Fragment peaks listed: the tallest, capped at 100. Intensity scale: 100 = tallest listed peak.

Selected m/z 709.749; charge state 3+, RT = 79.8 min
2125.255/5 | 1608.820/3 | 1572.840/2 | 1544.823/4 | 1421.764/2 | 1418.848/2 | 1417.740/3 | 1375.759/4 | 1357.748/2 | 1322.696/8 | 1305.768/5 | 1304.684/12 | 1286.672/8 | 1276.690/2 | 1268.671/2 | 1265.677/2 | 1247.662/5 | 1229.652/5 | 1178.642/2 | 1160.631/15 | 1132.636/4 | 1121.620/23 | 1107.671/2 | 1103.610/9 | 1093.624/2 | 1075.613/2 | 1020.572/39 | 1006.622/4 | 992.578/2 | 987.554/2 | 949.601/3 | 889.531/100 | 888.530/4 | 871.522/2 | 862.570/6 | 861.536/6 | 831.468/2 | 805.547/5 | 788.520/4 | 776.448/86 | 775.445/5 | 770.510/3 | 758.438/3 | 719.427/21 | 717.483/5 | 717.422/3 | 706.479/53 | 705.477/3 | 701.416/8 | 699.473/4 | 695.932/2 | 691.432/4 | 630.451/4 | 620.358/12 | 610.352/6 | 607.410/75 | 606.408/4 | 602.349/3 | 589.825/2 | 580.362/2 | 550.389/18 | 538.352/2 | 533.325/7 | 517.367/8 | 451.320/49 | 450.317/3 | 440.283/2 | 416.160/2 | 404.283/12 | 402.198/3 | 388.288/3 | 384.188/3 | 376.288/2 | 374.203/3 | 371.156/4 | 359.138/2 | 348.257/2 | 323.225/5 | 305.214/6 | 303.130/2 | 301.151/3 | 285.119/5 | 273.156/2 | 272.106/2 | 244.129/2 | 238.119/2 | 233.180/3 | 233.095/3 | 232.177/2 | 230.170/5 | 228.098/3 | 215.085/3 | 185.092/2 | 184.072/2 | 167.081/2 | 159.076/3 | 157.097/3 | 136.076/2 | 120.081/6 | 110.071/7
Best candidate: (+304.21)-VESVGLMTGSGVVGVK(+304.21) (prob. 99%)
Mods: a TMTpro tag on the N-terminus and a TMTpro tag on K16; Theoretical neutral mass: 2126.2266 Da; Intensity explained: 77%; Bonds covered: 15 of 15; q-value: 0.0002; From protein: Multifunctional protein CAD (Cad, A0A8I5ZMM2); Residues: 1326-1341; Order not fixed by the main ion series: none
What each peak is: 157.097 (int VG), 159.076 (int TG), 215.085 (int MT-H2O), 233.095 (int MT), 244.129 (int SVG), 301.151 (int GSGV), 303.130 (int TGSG), 305.214 (tag ion), 376.288 (a1), 404.283 (b1), 451.320 (y1), 533.325 (b2), 550.389 (y2), 602.349 (b3-H2O), 607.410 (y3), 620.358 (b3), 691.432 (a4), 701.416 (b4-H2O), 706.479 (y4), 719.427 (b4), 758.438 (b5-H2O), 776.448 (b5), 788.520 (y5-NH3), 805.547 (y5), 861.536 (a6), 862.570 (y6), 871.522 (b6-H2O), 889.531 (b6), 949.601 (y7), 992.578 (a7), 1006.622 (y8), 1020.572 (b7), 1093.624 (a8), 1103.610 (b8-H2O), 1107.671 (y9), 1121.620 (b8), 1160.631 (b9-H2O), 1178.642 (b9), 1247.662 (b10-H2O), 1265.677 (b10), 1304.684 (b11-H2O), 1322.696 (b11), 1421.764 (b12)

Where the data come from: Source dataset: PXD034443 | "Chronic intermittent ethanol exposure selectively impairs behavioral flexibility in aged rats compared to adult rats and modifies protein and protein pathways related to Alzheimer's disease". The sample was sourced from Rattus norvegicus. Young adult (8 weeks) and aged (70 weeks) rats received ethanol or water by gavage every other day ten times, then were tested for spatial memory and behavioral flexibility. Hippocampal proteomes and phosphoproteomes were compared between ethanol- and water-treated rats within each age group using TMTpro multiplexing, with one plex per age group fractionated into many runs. Sample details: material: hippocampus; time: aged (70 weeks old at start); tmt mix: ethanol gavage and water gavage rats; fraction: 12. Proteins were cut into peptides with trypsin. Run on Q Exactive HF.